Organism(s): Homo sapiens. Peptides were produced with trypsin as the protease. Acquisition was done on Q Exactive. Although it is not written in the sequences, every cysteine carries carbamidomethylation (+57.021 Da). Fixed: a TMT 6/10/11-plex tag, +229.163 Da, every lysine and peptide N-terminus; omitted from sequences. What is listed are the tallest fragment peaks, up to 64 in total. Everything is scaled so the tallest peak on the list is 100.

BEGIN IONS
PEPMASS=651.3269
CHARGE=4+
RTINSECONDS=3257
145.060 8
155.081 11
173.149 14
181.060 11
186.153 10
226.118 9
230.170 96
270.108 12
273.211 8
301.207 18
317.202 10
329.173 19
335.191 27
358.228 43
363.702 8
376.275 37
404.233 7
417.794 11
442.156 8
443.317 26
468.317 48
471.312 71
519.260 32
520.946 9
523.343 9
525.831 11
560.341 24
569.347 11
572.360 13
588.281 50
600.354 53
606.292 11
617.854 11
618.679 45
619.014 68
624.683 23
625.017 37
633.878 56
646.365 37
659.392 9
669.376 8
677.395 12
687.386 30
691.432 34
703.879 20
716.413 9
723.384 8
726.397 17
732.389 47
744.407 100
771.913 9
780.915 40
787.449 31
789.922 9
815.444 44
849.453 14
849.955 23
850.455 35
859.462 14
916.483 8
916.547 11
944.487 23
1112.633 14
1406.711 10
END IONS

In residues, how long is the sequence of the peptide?
19 residues in total.

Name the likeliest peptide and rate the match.
AGLESGAEPGDGDS[+79.9663]DTTKK (0.98)

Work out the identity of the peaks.
376.28 y1 | 417.79 y3++ | 468.32 y4++ | 525.83 y5++ | 301.21 b1 | 358.23 b2 | 471.31 b3 | 600.35 b4 | 687.39 b5 | 744.41 b6 | 815.44 b7 | 944.49 b8 | 560.34 y6-H3PO4++ | 617.85 y7-H3PO4++ | 646.37 y8-H3PO4++ | 703.88 y9-H3PO4++ | 732.39 y10-H3PO4++ | 780.92 y11-H3PO4++ | 669.38 b5-H2O | 726.40 b6-H2O | 273.21 a1 | 443.32 a3 | 572.36 a4 | 659.39 a5 | 716.41 a6 | 787.45 a7 | 145.06 SG internal | 155.08 PG internal | 270.11 PGD internal | 442.16 PGDGD internal | 230.17 tag ion

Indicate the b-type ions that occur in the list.
b1, b2, b3, b4, b5, b6, b7 and b8.

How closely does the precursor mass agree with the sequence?
The expected m/z is 651.3268, making the error +0.2 ppm.

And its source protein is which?
H/ACA ribonucleoprotein complex subunit DKC1 (DKC1, O60832), residues 481 to 499.